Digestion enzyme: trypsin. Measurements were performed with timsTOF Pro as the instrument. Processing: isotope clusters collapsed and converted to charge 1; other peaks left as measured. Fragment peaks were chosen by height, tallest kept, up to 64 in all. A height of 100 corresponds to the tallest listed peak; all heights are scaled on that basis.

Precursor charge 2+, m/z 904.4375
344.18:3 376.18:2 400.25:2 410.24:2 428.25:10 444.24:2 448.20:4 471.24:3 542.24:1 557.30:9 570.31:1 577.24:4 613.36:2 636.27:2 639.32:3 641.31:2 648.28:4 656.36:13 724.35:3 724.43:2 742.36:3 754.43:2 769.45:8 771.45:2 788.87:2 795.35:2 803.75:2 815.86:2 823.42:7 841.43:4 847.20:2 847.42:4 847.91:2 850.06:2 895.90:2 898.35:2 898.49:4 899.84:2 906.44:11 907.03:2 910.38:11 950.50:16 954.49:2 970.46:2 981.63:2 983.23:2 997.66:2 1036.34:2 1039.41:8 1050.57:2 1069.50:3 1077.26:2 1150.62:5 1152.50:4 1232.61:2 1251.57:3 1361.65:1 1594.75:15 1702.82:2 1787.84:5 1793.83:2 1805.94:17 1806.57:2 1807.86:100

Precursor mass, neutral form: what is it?
Neutral mass = 2 × (m/z − 1.00728) = 1806.860 Da.

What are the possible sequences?
NVK[+86.0368]EVLEDFAEDGEK
Confidence: 0.90

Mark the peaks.
1807.86	prec
1594.75	y13
656.36	b5
910.38	y8
428.25	b3
557.30	b4
769.45	b6
1039.41	y9
577.24	y5
448.20	y4
898.49	b7
1152.50	y10
847.42	y14++
648.28	y6
1251.57	y11
471.24	int. EVLE
795.35	y7
410.24	b3-H2O
400.25	a3
788.87	y13-H2O++
895.90	prec-NH3++